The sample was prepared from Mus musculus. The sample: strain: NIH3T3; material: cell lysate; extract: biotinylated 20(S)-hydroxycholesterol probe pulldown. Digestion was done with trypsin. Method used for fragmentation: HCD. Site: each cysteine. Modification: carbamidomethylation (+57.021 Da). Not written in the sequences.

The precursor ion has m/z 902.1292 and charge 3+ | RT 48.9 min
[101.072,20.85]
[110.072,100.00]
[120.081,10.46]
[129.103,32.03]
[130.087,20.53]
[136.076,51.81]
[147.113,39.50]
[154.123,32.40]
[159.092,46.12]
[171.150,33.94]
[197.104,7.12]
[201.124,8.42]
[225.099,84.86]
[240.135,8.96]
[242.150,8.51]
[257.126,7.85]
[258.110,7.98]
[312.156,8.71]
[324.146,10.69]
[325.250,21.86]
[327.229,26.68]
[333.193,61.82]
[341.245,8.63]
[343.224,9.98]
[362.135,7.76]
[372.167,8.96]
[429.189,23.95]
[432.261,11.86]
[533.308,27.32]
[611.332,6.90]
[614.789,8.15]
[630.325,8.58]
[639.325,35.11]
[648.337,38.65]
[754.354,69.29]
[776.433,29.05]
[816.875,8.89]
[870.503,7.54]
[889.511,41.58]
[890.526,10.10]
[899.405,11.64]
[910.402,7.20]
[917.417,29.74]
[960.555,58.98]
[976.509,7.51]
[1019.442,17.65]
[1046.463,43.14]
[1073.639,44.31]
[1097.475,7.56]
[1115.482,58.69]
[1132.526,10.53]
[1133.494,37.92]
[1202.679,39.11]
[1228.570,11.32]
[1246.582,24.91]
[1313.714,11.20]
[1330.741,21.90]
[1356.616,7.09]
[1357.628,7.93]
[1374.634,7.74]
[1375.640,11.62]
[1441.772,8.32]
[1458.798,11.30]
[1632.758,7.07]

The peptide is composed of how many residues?
Residues: 23.

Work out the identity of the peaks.
110.07: immonium H, 225.10: b2, 754.35: b7, 333.19: y2, 960.56: y8, 1115.48: b10-H2O, 136.08: immonium Y, 159.09: immonium W, 1073.64: y9, 1046.46: b9, 889.51: y7, 147.11: y1, 1202.68: y10, 648.34: y5, 1133.49: b10, 639.33: b6, 129.10: y1-H2O, 917.42: b8, 776.43: y6, 533.31: y4, 1246.58: b11, 429.19: b4, 1330.74: y11, 101.07: immonium Q, 130.09: y1-NH3, 432.26: y3, 899.41: b8-H2O, 1375.64: b12 isotope, 1228.57: b11-H2O, 1458.80: y12, 1313.71: y11-NH3, 120.08: immonium F, 372.17: b3, 630.33: y5-H2O, 242.15: int(LQ), 201.12: int(SL), 1441.77: y12-NH3, 614.79: b11-H2O^2+, 258.11: int(QE), 1357.63: b12-H2O isotope, 257.13: int(QQ), 1374.63: b12, 197.10: a2, 1356.62: b12-H2O, 611.33: a6

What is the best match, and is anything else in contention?
HSFGPLDYESLQQELALKDTVWK
Match probability: 0.99

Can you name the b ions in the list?
b2, b3, b4, b6, b7, b8, b9, b10, b11 and b12.

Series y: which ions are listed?
y1, y2, y3, y4, y5, y6, y7, y8, y9, y10, y11 and y12.

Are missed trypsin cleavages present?
1: after K18.

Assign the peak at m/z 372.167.
The peak at m/z 372.167 comes from b3, that is, the first 3 residues (HSF), charge 1+.